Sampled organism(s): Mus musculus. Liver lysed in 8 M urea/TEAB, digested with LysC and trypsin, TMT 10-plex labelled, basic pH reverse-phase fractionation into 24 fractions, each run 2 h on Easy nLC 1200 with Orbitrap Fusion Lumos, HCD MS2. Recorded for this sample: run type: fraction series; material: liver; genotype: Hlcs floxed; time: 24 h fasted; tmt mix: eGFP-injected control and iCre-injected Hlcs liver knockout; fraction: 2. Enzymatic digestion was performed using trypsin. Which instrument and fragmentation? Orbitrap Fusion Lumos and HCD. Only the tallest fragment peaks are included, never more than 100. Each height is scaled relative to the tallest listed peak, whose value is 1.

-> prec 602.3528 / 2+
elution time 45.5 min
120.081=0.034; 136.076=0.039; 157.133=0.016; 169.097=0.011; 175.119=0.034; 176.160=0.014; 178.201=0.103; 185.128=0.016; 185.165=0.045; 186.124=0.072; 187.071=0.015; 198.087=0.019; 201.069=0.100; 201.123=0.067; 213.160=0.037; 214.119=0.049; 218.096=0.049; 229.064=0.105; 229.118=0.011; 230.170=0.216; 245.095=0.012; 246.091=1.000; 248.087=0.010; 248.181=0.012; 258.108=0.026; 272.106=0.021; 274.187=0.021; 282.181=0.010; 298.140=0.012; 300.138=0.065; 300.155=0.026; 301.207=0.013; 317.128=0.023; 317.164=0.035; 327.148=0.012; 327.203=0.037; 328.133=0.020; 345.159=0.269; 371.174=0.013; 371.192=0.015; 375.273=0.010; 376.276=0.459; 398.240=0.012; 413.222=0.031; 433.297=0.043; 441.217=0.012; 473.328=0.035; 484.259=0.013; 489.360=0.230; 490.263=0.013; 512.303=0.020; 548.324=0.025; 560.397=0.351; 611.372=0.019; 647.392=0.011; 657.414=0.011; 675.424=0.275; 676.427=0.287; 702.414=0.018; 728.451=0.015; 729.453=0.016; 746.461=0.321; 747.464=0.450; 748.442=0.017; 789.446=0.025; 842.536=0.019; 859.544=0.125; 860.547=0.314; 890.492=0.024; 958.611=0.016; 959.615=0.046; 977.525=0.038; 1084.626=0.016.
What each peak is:
* 157.13 = internal LA-CO
* 185.13 = internal LA
* 185.17 = internal VL-CO
* 186.12 = internal NV-CO
* 187.07 = internal AD
* 213.16 = internal VL
* 214.12 = internal NV
* 218.10 = a2
* 229.06 = b2-NH3
* 230.17 = tag ion
* 246.09 = b2
* 258.11 = internal ADA
* 300.16 = internal LAD
* 317.16 = a3
* 327.15 = b3-H2O
* 327.20 = internal NVL
* 328.13 = b3-NH3
* 345.16 = b3
* 371.19 = internal LADA
* 376.28 = y1
* 398.24 = internal NVLA
* 441.22 = b4-NH3
* 489.36 = y2
* 560.40 = y3
* 657.41 = y4-H2O
* 675.42 = y4
* 728.45 = y5-H2O
* 746.46 = y5
* 859.54 = y6
* 958.61 = y7
Interpretation: MNVLADALK[+229.1629], confident
Elemental formula: C50[13C]4H95N12[15N]O15S | Error: +1.2 ppm | Share of listed intensity explained: 65% | Cleavages seen: 7 of 8 | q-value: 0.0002 | Protein: Small ribosomal subunit protein uS8 (Rps15a, P62245) | Protein positions: 4-12 | Measured neutral mass: 1202.691 Da | Order taken from the database: M1-N2